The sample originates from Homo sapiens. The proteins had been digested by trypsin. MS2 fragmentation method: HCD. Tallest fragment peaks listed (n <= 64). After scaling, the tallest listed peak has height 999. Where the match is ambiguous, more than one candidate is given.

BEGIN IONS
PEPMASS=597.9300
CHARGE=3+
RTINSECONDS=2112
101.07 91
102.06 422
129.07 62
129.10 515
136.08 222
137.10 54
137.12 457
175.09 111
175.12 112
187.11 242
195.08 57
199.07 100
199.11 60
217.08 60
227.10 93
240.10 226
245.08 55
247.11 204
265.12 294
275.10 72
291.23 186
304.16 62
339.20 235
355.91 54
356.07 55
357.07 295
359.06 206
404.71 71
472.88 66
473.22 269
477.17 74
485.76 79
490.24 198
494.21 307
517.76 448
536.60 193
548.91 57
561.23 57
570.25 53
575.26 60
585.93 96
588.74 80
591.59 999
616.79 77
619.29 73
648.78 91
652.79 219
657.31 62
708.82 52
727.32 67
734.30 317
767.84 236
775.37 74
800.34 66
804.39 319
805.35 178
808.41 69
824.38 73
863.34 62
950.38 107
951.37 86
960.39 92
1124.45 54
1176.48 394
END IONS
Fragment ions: y1 (175.12), y2 (304.16), y3 (490.24), y4 (619.29), y5 (734.30), y6 (863.34), y7 (950.38), y9 (1176.48), y9++ (588.74), y10++ (652.79), y12++ (767.84), y3-NH3 (473.22), b2-NH3 (240.10), b7-NH3 (824.38), a1 (101.07), p-H2O+++ (591.59), immonium E (102.06)
Ranked matches:
1. QQTEKPESEDEWER selected as M+1 - weak
2. Q[+0.9840]QTEKPESEDEWER - very weak
3. QQ[+0.9840]TEKPESEDEWER - very weak